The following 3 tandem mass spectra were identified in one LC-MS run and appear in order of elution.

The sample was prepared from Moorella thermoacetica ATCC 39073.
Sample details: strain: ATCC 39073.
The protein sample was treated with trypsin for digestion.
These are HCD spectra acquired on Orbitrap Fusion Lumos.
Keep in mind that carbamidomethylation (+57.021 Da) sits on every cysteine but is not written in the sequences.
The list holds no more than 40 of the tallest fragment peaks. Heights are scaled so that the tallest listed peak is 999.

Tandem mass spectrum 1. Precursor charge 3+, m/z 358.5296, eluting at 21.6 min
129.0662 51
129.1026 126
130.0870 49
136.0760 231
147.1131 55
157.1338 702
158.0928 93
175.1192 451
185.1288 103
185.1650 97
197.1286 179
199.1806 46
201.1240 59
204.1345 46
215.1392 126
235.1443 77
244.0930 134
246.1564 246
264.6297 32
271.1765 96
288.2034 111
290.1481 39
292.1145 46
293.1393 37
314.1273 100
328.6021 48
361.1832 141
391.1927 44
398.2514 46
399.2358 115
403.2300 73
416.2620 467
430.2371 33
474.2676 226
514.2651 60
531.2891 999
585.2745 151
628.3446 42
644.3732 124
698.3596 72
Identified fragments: 175.12 y1; 136.08 immonium Y; 585.27 y5; 158.09 y1-17; 235.14 a2; 698.36 y6; 391.19 y3; 293.14 y5^2+; 264.63 y4^2+
Peptide call: YVIIGHSER
Certainty: very strong, 99%
Other candidates: n/a

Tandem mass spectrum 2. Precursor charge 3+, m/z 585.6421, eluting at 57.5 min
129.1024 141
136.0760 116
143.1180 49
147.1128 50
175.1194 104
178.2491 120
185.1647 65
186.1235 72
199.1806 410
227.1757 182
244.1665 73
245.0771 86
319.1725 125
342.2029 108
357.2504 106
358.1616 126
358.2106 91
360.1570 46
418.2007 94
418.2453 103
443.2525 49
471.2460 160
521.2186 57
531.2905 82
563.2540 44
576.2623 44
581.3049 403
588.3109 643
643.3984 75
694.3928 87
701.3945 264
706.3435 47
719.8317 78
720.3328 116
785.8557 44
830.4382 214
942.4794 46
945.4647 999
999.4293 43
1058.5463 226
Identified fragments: 581.30 y5; 319.17 y3; 136.08 immonium Y; 175.12 y1; 418.25 y4; 694.39 y6; 186.12 b2; 942.48 b9-18
Peptide call: GKPFLTDSNTLYVGSR
Certainty: strong, 90%
Other candidates: n/a
Likely also present: ILDEIGIGGER/2 at m/z 586.32, with 227.18 b2; 342.20 b3; 471.25 b4; 531.29 y5; 588.31 y6; 701.39 y7; 830.44 y8; 945.46 y9; 1058.55 y10

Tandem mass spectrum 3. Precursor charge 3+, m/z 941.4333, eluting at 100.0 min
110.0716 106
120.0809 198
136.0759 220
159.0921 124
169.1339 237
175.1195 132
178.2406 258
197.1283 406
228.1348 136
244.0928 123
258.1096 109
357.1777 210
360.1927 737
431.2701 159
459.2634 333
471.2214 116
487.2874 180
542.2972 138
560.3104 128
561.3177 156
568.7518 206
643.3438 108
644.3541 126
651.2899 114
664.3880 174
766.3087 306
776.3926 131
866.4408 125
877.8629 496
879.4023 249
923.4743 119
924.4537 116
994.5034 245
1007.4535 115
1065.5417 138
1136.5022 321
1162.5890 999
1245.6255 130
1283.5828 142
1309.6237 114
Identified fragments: 1162.59 y12; 1136.50 b10; 766.31 b7; 879.40 b8; 994.50 y10; 357.18 internal DIQ; 568.75 b10^2+; 120.08 immonium F; 664.39 y6; 1283.58 b11; 1065.54 y11; 175.12 y1; 1245.63 y13-64; 866.44 y8; 1007.45 b9; 1309.62 y13; 651.29 b6; 258.11 internal QE; 110.07 immonium H
Peptide call: HADNNVDIQEFMVM[Oxidation]PAGASDFASALR
Certainty: strong, 95%
Other candidates: n/a